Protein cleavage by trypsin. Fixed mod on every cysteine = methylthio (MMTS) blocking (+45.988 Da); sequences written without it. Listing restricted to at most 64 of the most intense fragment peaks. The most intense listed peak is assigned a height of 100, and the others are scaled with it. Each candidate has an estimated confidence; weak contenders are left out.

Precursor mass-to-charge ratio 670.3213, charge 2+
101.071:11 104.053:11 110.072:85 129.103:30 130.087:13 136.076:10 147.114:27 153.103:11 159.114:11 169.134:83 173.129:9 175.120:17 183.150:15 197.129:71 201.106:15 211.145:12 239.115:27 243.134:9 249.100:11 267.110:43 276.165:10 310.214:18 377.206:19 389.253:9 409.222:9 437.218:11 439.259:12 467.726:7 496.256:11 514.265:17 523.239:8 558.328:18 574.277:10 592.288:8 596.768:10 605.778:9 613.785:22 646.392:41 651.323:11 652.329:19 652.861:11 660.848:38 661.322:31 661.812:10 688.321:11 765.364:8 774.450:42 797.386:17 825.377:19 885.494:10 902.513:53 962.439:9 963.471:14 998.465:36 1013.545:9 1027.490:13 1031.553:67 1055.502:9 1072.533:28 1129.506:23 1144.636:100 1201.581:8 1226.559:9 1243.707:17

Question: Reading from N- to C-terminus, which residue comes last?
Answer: Lysine (K).

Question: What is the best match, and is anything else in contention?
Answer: LPMSNYEQMVK
Assignment confidence: 0.99

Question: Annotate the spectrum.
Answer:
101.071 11 Imm-Q
104.053 11 Imm-M
110.072 85 none
129.103 30 y1-H2O
130.087 13 y1-NH3
136.076 10 Imm-Y
147.114 27 y1
153.103 11 none
159.114 11 none
169.134 83 none
173.129 9 none
175.120 17 none
183.150 15 a2
197.129 71 none
201.106 15 none
211.145 12 b2
239.115 27 none
243.134 9 none
249.100 11 none
267.110 43 none
276.165 10 none
310.214 18 none
377.206 19 none
389.253 9 none
409.222 9 none
437.218 11 none
439.259 12 none
467.726 7 none
496.256 11 none
514.265 17 none
523.239 8 none
558.328 18 none
574.277 10 none
592.288 8 none
596.768 10 none
605.778 9 none
613.785 22 y10^2+
646.392 41 none
651.323 11 none
652.329 19 none
652.861 11 none
660.848 38 none
661.322 31 parent-H2O^2+
661.812 10 parent-NH3^2+
688.321 11 b6-H2O
765.364 8 none
774.450 42 none
797.386 17 y6
825.377 19 none
885.494 10 none
902.513 53 none
962.439 9 none
963.471 14 none
998.465 36 y8
1013.545 9 none
1027.490 13 none
1031.553 67 none
1055.502 9 none
1072.533 28 none
1129.506 23 y9
1144.636 100 none
1201.581 8 none
1226.559 9 y10
1243.707 17 none

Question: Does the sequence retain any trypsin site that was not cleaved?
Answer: No.

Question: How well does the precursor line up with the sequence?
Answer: We calculate m/z 670.3229, so the error is -2.3 ppm.